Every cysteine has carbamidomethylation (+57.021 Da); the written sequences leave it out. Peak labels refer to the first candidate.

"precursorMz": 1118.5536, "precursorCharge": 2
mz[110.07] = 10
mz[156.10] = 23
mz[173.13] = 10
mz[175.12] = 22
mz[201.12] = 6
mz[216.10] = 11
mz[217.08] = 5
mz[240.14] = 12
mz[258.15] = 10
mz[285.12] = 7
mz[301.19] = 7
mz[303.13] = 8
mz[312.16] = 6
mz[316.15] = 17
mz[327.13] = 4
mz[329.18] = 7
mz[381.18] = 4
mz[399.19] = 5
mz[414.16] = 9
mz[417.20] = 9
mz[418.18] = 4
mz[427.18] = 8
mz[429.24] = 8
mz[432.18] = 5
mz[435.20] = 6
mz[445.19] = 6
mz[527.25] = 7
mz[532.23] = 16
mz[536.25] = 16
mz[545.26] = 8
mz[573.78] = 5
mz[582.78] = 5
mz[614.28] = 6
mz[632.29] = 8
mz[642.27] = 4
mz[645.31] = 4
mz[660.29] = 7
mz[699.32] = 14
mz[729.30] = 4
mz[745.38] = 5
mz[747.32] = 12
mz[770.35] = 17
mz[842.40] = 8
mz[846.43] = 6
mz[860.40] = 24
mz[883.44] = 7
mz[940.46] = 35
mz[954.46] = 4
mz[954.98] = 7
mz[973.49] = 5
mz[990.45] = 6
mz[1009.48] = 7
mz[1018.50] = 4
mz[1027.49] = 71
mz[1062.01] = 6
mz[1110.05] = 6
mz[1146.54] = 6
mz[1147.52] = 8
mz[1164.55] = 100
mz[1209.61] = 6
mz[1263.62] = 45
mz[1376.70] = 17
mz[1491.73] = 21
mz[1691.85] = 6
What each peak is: y1 = 175.12, y3 = 435.20, y4 = 536.25, y5 = 699.32, y6 = 770.35, y7 = 883.44, y8 = 940.46, y9 = 1027.49, y10 = 1164.55, y10++ = 582.78, y11 = 1263.62, y12 = 1376.70, y13 = 1491.73, y14 = 1691.85, y14++ = 846.43, y16++ = 954.46, y18++ = 1018.50, y19++ = 1062.01, b2 = 201.12, b3 = 258.15, b4 = 329.18, b6 = 545.26, b7 = 745.38, b8 = 860.40, b9 = 973.49, b11 = 1209.61, y3-NH3 = 418.18, y9-H2O = 1009.48, y10-H2O = 1146.54, y10-NH3 = 1147.52, y10-H2O++ = 573.78, b3-H2O = 240.14, b6-H2O = 527.25, b8-H2O = 842.40, a2 = 173.13, a4 = 301.19, p-NH3++ = 1110.05, internal SGA = 216.10, internal SE = 217.08, internal SGAS = 303.13, internal K[Lactyl]D = 316.15, internal SEK[Lactyl]-H2O = 399.19, internal SEK[Lactyl] = 417.20, internal EK[Lactyl]D-H2O = 427.18, internal K[Lactyl]DI = 429.24, internal EK[Lactyl]D = 445.19, internal SEK[Lactyl]D = 532.23, imm. H = 110.07
Top hit: ISGASEK[Lactyl]DIVHSGLAYTMER
Match confidence: 90%
Modifications: lactylation on K7; Theoretical neutral mass: 2235.0841 Da; Precursor error: +3.8 ppm; Explained intensity: 85%; Cleavages seen: 17 of 19; Source protein: Glutamate dehydrogenase 1, mitochondrial (Glud1, P26443); Order not fixed by the main ion series: S5-E6, M18-E19

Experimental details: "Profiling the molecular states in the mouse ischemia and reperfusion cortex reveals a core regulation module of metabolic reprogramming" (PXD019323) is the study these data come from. The origin of the sample is Mus musculus. Enzymatic digestion was performed using trypsin. Recorded with HCD fragmentation (instrument: Q Exactive Plus).